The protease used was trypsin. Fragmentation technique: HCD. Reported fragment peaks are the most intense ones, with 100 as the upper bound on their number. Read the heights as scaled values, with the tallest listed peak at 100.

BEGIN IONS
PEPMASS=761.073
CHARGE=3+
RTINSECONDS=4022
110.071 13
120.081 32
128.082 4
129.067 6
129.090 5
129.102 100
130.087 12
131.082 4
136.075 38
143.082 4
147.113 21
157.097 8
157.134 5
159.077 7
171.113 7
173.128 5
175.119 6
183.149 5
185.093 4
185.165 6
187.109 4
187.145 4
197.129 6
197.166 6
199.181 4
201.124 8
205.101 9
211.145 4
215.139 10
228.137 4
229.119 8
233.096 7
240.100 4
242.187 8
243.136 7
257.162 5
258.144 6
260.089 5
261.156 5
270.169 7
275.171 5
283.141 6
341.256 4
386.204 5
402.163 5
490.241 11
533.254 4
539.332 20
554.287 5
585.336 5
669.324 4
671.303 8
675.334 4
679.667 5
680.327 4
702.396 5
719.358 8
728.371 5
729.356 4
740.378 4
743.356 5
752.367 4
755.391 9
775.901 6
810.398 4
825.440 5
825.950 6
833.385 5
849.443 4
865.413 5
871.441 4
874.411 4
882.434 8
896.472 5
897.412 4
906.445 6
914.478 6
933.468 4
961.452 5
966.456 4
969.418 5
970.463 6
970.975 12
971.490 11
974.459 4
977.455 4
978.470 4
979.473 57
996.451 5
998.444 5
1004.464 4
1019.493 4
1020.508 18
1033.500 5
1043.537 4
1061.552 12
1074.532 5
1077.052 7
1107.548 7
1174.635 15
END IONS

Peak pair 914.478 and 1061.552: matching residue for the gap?
The spacing comes out at 147.074. That corresponds to phenylalanine (F), residue mass 147.068.

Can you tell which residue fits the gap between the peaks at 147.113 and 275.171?
The gap amounts to 128.058; the matching residue is glutamine (Q) at residue mass 128.059.

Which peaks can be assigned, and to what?
- 120.081: Imm-F
- 129.102: y1-H2O
- 130.087: y1-NH3
- 136.075: Imm-Y
- 147.113: y1
- 187.109: internal-SV
- 201.124: internal-VE-CO
- 215.139: internal-LE-CO
- 229.119: internal-VE
- 242.187: b2
- 243.136: internal-LE
- 257.162: y2-H2O
- 258.144: y2-NH3
- 275.171: y2
- 341.256: b3
- 386.204: y3-H2O
- 490.241: y8++
- 533.254: y4
- 554.287: y9++
- 719.358: y6
- 755.391: p-NH3+++
- 825.440: b14++
- 882.434: y7
- 896.472: b8-H2O
- 906.445: y15++
- 914.478: b8
- 961.452: y8-H2O
- 970.975: y16++
- 979.473: y8
- 1020.508: y17++
- 1043.537: b9-H2O
- 1061.552: b9
- 1077.052: y18++
- 1107.548: y9
- 1174.635: b10

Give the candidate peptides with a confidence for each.
KLVEDLESFLKPYSVEEQK
Match probability: 0.99

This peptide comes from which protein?
Sodium/potassium-transporting ATPase subunit beta-3 (Atp1b3, P97370, Mus musculus), residues 105 to 123.

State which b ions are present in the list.
b2, b3, b8, b9, b10 and b14.